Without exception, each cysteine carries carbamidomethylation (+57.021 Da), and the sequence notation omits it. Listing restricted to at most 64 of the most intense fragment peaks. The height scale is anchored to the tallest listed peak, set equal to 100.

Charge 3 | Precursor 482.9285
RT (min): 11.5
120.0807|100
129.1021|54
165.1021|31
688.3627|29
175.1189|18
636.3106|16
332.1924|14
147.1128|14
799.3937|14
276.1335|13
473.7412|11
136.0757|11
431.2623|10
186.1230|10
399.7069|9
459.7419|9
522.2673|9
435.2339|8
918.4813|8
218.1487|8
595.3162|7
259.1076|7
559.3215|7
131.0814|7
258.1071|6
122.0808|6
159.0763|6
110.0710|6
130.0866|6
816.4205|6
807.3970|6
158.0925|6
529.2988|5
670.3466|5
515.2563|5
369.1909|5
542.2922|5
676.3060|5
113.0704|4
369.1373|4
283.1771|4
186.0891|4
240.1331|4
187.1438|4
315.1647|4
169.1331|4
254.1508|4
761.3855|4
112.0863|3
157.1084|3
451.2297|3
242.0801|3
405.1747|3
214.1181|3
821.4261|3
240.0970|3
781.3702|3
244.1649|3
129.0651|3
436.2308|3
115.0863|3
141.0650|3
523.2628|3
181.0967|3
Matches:
- GTLKEPGKNSPYR: very high, 99%
Modifications: none
Elemental formula: C63H103N19O20
Calculated mass: 1445.7627 Da
Error: +0.7 ppm
Intensity explained: 23%
Cleavages seen: 7 of 12
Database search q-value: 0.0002
Order not fixed by the main ion series: G1-T2, L3-E5, G7-K8, P11-Y12
Fragment annotation: 112.0863: imm R-NH3, 131.0814: a2+, 136.0757: imm Y, 141.0650: b2-H2O+, 157.1084: y1-H2O+, 158.0925: y1-NH3+, 159.0763: b2+, 175.1189: y1+, 244.1649: a3+, 254.1508: b3-H2O+, 283.1771: internal-PGK, 435.2339: y3+, 451.2297: y8-NH3++, 459.7419: y8++, 515.2563: y9-H2O++, 522.2673: y4+, 529.2988: b5+, 636.3106: y5+, 821.4261: y7+, 918.4813: y8+
Probably co-isolated: RPDGSYIR [z=2] - 369.1909: b3+, 595.3162: y5+, 676.3060: b6+, 807.3970: y7+

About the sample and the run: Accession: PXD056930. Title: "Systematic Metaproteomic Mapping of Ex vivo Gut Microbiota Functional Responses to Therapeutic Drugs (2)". Conditions of this sample: organism: human gut metagenome; material: feces (ex vivo cultured gut microbiota). The proteins had been digested by trypsin. Spectra from Orbitrap Exploris 480, fragmentation method HCD.